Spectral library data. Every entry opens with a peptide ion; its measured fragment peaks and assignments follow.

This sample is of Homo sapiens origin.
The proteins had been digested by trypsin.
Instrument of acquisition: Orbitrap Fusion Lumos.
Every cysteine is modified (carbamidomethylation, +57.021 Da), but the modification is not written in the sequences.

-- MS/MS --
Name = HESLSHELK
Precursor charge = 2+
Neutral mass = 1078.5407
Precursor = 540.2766
idx|质荷比|相对强度|归属
1|107.319|0.04|
2|110.063|0.05|
3|110.071|1.00|H immonium
4|129.102|0.66|y1-H2O
5|130.086|0.20|y1-NH3
6|135.850|0.05|
7|147.112|0.46|y1
8|153.420|0.05|
9|159.113|0.08|
10|175.118|0.20|
11|178.217|0.17|
12|184.071|0.05|
13|212.067|0.10|
14|226.155|0.09|
15|234.146|0.06|
16|239.113|0.16|a2
17|244.165|0.50|
18|248.160|0.15|
19|249.098|0.09|b2-H2O
20|260.196|0.17|y2
21|267.108|0.36|b2
22|298.139|0.15|
23|316.148|0.15|
24|332.161|0.09|
25|337.152|0.07|b6-H2O²⁺
26|346.161|0.11|b6²⁺
27|348.143|0.08|
28|349.128|0.08|
29|354.139|0.10|b3
30|366.151|0.13|
31|379.445|0.06|
32|410.682|0.49|b7²⁺
33|426.208|0.14|
34|426.718|0.11|
35|467.224|0.16|b4
36|476.289|0.15|
37|483.233|0.10|
38|488.223|0.15|
39|490.265|0.25|
40|531.265|0.10|
41|531.735|0.13|
42|532.242|0.15|
43|536.281|0.49|
44|537.293|0.13|
45|554.256|0.21|b5
46|567.277|0.16|
47|647.788|0.21|
48|664.372|0.19|
49|714.348|0.27|
50|763.443|0.14|
51|813.445|0.43|y7
52|820.355|0.22|b7
53|821.346|0.10|
54|851.407|0.19|
55|875.446|0.10|
56|892.490|0.11|
57|924.479|0.10|y8-H2O
58|941.435|0.11|
59|942.487|0.38|y8
How sure: confident

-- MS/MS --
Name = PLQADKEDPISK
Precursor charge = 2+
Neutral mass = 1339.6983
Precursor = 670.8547
idx|质荷比|相对强度|归属
1|129.102|0.18|y1-H2O
2|130.086|0.06|y1-NH3
3|147.112|0.19|y1
4|175.118|0.04|
5|183.149|0.64|a2
6|185.164|0.08|
7|211.143|0.32|b2
8|213.159|0.23|
9|216.134|0.12|y2-H2O
10|234.144|0.69|y2
11|246.180|0.14|
12|253.092|0.05|
13|298.176|0.06|int(PIS)
14|312.228|0.07|
15|326.243|0.50|
16|339.202|0.36|b3
17|342.130|0.09|int(EDP)
18|345.249|0.21|
19|347.227|0.05|y3
20|366.176|0.05|
21|397.317|0.09|
22|410.240|0.09|b4
23|411.297|0.10|
24|413.165|0.05|
25|425.312|0.44|
26|444.281|1.00|y4
27|458.329|0.15|
28|497.744|0.07|b9²⁺
29|524.379|0.10|
30|525.266|0.18|b5
31|540.288|0.07|
32|547.772|0.04|
33|556.277|0.13|
34|556.781|0.19|y10-H2O²⁺
35|557.278|0.24|y10-NH3²⁺
36|559.310|0.07|y5
37|565.786|0.22|y10²⁺
38|622.329|0.24|y11²⁺
39|653.358|0.09|b6
40|661.841|0.05|
41|662.343|0.10|p-NH3²⁺
42|687.294|0.09|
43|688.346|0.08|y6
44|764.392|0.04|b7-H2O
45|769.368|0.05|
46|782.402|0.06|b7
47|788.419|0.05|
48|800.382|0.06|
49|816.443|0.18|y7
50|859.458|0.10|
51|879.415|0.09|b8-H2O
52|880.409|0.11|b8-NH3
53|897.427|0.78|b8
54|931.470|0.24|y8
55|974.486|0.20|
56|984.466|0.08|
57|994.474|0.05|b9
58|1002.506|0.46|y9
59|1107.563|0.24|b10
60|1112.556|0.09|y10-H2O
61|1113.540|0.23|y10-NH3
62|1130.563|0.30|y10
63|1194.594|0.05|b11
64|1243.647|0.10|y11
How sure: confident